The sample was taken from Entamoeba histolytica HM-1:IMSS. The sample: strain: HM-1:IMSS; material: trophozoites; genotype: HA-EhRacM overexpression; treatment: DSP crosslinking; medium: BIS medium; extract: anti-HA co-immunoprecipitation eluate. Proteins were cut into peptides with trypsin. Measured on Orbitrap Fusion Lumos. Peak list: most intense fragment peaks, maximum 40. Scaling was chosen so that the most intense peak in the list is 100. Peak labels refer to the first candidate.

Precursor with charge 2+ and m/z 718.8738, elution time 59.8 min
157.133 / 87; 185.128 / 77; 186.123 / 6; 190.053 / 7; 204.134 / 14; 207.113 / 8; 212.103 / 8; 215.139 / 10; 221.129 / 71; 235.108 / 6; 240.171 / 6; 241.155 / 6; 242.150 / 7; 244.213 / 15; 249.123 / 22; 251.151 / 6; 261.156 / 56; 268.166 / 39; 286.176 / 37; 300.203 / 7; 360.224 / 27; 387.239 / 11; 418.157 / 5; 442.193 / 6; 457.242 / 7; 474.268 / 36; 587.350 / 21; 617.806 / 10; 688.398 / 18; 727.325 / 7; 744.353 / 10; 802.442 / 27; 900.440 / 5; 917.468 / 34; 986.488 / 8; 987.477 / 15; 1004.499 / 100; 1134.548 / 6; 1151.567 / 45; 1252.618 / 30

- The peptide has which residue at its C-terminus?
  Lysine, written K.

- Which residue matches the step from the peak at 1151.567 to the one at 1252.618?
  Gap of 101.051 observed, consistent with residue mass 101.048 for threonine (T).

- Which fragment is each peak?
  204.134 is y2, 261.156 is y3, 360.224 is y4, 474.268 is y5, 587.350 is y6, 688.398 is y7, 802.442 is y8, 917.468 is y9, 1004.499 is y10, 1151.567 is y11, 1252.618 is y12, 185.128 is b2, 286.176 is b3, 186.123 is y2-H2O, 457.242 is y5-NH3, 900.440 is y9-NH3, 986.488 is y10-H2O, 987.477 is y10-NH3, 1134.548 is y11-NH3, 617.806 is y12-H2O 2+, 268.166 is b3-H2O, 157.133 is a2, 207.113 is internal FS-CO, 215.139 is internal LT, 221.129 is internal TF-CO, 235.108 is internal FS, 249.123 is internal TF, 418.157 is internal SDNT

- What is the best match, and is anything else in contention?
  1. ALTFSDNTLNVGGK	0.99